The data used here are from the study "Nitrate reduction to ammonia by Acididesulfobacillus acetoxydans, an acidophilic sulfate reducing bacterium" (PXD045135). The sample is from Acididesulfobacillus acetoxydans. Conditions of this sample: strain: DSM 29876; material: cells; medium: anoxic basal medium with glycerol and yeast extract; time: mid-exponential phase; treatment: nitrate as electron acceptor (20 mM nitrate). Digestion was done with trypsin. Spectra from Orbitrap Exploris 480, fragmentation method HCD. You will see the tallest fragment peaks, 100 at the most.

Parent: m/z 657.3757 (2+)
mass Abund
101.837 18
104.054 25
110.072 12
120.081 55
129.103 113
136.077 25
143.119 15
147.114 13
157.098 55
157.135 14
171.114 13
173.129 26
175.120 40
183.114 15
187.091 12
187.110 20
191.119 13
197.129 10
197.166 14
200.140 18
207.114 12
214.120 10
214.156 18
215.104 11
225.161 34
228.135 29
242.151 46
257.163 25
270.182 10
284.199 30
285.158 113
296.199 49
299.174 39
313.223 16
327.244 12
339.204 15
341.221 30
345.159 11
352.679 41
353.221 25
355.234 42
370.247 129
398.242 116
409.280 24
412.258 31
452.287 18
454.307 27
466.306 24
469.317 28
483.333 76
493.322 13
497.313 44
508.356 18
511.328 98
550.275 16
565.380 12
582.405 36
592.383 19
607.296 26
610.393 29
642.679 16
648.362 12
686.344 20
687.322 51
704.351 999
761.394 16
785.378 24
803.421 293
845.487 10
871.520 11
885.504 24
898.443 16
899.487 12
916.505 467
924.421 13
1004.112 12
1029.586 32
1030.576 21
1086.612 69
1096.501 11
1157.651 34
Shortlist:
  GVAGILVPGGFGNR - 99%
Chemical formula: C59H96N18O16 | Calculated monoisotopic mass: 1312.7252 Da | Explained intensity: 77% | From protein: CTP synthase (pyrG, A0A8S0XAF1) | Position in protein: 346-359 | Order not fixed by the main ion series: G1-V2, G10-N13
Assignments:
m/z 175.120: y(1)
m/z 550.275: y(5)
m/z 607.296: y(6)
m/z 704.351: y(7)
m/z 352.679: y(7)++
m/z 803.421: y(8)
m/z 916.505: y(9)
m/z 1029.586: y(10)
m/z 1086.612: y(11)
m/z 1157.651: y(12)
m/z 157.098: b(2)
m/z 228.135: b(3)
m/z 285.158: b(4)
m/z 398.242: b(5)
m/z 511.328: b(6)
m/z 610.393: b(7)
m/z 687.322: y(7)-NH3
m/z 899.487: y(9)-NH3
m/z 592.383: b(7)-H2O
m/z 129.103: a(2)
m/z 200.140: a(3)
m/z 257.163: a(4)
m/z 370.247: a(5)
m/z 483.333: a(6)
m/z 648.362: parent-H2O++
m/z 143.119: int(VA-CO)
m/z 171.114: int(VA)
m/z 197.129: int(VP)
m/z 242.151: int(AGI)
m/z 284.199: int(GIL)
m/z 341.221: int(VAGI)
m/z 355.234: int(AGIL)
m/z 120.081: F immonium